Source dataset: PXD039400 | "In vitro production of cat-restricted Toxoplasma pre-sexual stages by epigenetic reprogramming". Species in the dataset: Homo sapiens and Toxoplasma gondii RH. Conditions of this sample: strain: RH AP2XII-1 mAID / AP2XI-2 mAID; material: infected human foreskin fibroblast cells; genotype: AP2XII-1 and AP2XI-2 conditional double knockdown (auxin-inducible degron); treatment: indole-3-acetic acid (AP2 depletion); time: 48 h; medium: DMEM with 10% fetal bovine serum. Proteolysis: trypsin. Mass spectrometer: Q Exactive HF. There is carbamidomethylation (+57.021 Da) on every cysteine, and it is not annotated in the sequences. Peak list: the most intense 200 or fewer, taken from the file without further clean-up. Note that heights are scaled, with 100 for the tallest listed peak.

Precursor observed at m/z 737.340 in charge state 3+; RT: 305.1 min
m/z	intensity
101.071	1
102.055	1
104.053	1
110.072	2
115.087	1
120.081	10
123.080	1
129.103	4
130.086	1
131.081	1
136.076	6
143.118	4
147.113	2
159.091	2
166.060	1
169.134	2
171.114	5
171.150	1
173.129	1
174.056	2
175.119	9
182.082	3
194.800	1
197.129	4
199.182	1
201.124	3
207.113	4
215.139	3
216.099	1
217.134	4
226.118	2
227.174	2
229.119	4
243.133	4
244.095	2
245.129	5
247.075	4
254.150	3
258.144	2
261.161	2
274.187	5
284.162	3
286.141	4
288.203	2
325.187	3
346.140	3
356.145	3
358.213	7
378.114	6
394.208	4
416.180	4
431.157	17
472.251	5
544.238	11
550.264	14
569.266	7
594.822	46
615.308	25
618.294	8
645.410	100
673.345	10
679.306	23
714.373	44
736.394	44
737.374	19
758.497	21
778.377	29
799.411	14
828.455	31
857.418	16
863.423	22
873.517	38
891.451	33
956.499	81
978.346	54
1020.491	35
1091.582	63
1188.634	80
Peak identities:
| m/z | ion |
|---|---|
| 175.12 | y1 |
| 274.19 | y2 |
| 550.26 | y4 |
| 679.31 | y5 |
| 778.38 | y6 |
| 891.45 | y7 |
| 1020.49 | y8 |
| 247.08 | b2 |
| 378.11 | b3 |
| 978.35 | b8 |
| 615.31 | y5-CH4SO |
| 714.37 | y6-CH4SO |
| 956.50 | y8-CH4SO |
| 346.14 | internal DMV |
| 101.07 | imm Q |
| 102.06 | imm E |
| 104.05 | imm M |
Sequence: MDMVEDQELVELVEM[+15.9949]EVR, 99%
Elemental formula: C91H152N22O35S3 | Matched intensity: 35% | Backbone bonds with an ion: 10 of 17 | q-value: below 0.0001 | Protein match: Elongation factor Tu (BN1205_072470, B9PLT1) | Position in protein: 291-308 | Protein's organism: Toxoplasma gondii | Measured neutral mass: 2208.998 Da | Order not fixed by the main ion series: M1-D2, V4-E8, L9-V10, M15-E16